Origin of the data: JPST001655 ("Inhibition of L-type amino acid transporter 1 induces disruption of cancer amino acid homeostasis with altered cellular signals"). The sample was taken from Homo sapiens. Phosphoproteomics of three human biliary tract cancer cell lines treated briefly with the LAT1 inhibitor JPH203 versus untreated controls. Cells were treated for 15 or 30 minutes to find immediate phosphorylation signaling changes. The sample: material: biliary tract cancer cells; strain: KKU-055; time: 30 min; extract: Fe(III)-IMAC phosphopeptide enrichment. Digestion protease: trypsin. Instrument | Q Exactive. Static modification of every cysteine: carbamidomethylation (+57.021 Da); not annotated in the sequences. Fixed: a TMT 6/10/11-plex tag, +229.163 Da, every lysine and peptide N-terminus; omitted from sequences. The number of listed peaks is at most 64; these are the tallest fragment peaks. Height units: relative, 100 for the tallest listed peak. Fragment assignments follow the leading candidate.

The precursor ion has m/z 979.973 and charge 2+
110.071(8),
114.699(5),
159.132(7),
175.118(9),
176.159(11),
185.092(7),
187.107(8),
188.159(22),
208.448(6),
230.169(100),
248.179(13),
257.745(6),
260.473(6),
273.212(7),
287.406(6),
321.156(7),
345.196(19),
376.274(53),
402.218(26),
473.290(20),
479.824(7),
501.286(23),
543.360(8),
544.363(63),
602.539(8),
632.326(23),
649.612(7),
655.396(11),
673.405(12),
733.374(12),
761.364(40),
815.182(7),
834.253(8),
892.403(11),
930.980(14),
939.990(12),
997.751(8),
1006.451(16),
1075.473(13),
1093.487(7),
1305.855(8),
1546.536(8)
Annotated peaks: y1 +K at 376.274 | y3 +PA at 544.363 | y4 +E at 673.405 | b1 +D at 345.196 | b2 +G at 402.218 | b3 +V at 501.286 | b4 +M at 632.326 | b5 +E at 761.364 | b6 +M at 892.403 | b7 +N at 1006.451 | y4-H2O at 655.396 | b8-H3PO4 at 1075.473 | a3 at 473.290 | a5 at 733.374 | precursor-H3PO4++ at 930.980 | intact tag at 230.169
Assignment: DGVMEMNS[+79.9663]IEPAK [0.99]
Modifications: phosphorylation on S8; Elemental formula: C74[13C]8H138N17[15N]2O29PS2; Cleavages seen: 10 of 12; Measured neutral mass: 1957.931 Da; Order not shown by the fragments: S8-I9, P11-A12